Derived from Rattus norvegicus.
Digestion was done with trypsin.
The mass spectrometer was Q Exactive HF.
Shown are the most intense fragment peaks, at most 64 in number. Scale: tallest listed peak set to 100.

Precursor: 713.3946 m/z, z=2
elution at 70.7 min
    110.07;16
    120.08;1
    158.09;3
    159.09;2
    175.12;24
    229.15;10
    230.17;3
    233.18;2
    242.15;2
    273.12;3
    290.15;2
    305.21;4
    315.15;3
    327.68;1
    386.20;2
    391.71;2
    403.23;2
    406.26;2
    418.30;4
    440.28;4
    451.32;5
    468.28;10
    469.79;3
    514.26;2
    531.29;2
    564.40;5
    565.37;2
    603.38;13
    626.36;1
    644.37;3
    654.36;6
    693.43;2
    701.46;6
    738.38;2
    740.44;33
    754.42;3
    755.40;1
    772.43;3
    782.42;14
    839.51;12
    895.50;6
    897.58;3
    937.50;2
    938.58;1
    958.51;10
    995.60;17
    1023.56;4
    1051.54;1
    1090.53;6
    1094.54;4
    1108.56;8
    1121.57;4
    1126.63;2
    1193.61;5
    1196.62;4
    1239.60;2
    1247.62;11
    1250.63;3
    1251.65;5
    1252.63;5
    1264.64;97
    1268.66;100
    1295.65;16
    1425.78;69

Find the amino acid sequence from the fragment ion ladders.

Precursor record: m/z 713.3946 | charge 2+ | neutral mass 1424.775 Da.

The y ladder begins at 19.018 (water plus a proton) and is read from the C-terminus:
y1 175.12: +156.10 = R
y2 290.15: +115.03 = D
y3 403.23: +113.08 = L/I
y4 531.29: +128.06 = Q
y5 644.37: +113.08 = L/I
y6 772.43: +128.06 = Q
y7 958.51: +186.08 = W
Delta mass, final y ion to intact peptide (MH+): 467.27 = Y with the terminal +304.21

b series (read from the N-terminus; start 1.007, a proton):
b1 468.28: +467.27 = Y with the terminal +304.21
b2 654.36: +186.08 = W
b3 782.42: +128.06 = Q
b4 895.50: +113.08 = L/I
b5 1023.56: +128.06 = Q
From the end of the b ladder to the whole peptide (MH+, less water): 384.21 = a gap that this step does not resolve

Result: [TMTpro]-YWQIQLDR, 1424.774 Da (calculated). The mass differences alone cannot distinguish L from I.

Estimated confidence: high
Marked peaks:
1425.78: p
175.12: y1
782.42: b3
958.51: y7
468.28: b1
895.50: b4
654.36: b2
1023.56: b5
440.28: a1
305.21: whole tag
772.43: y6
644.37: y5
158.09: y1-NH3
273.12: y2-NH3
754.42: a3
531.29: y4
403.23: y3
159.09: imm(W)
386.20: y3-NH3
514.26: y4-NH3
290.15: y2
626.36: a2
755.40: y6-NH3